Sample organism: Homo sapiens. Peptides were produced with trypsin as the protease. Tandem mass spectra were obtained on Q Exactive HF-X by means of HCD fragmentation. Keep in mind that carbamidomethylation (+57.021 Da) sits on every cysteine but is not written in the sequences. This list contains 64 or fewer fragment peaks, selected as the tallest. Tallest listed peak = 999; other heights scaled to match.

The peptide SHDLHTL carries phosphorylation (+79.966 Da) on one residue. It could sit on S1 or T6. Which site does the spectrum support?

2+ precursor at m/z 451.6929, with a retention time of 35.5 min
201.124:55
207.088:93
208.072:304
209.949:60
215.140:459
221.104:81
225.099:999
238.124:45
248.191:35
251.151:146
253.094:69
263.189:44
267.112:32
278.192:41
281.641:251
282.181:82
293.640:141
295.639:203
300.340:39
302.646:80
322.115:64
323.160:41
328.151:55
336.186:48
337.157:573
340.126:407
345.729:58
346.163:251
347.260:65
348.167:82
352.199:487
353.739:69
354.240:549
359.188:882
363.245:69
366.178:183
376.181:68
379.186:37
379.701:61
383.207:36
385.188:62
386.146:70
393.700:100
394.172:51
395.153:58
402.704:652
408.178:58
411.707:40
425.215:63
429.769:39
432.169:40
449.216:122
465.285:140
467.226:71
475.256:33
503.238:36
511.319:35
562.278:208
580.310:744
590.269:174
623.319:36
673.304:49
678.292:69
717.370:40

Result: site T6, SHDLHT(ph)L. ion(s): b2+ at 225.099, b5++ at 295.639 and b3+ at 340.126 | fits: T6 | does not fit: S1.

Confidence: very strong
Peak identities:
* 207.088 = b2-H2O+
* 215.140 = y2-H3PO4+
* 225.099 = b2+
* 251.151 = int(LH)
* 253.094 = int(HD)
* 295.639 = b5++
* 322.115 = b3-H2O+
* 337.157 = b6-H3PO4++
* 340.126 = b3+
* 352.199 = y3-H3PO4+
* 359.188 = y6-H3PO4++
* 366.178 = int(HDL)
* 386.146 = b6++
* 402.704 = p-H3PO4++
* 408.178 = y6++
* 432.169 = y3-H2O+
* 465.285 = y4-H3PO4+
* 503.238 = int(HDLH)
* 562.278 = a5+
* 580.310 = y5-H3PO4+
* 590.269 = b5+
* 673.304 = b6-H3PO4+
* 678.292 = y5+
* 717.370 = y6-H3PO4+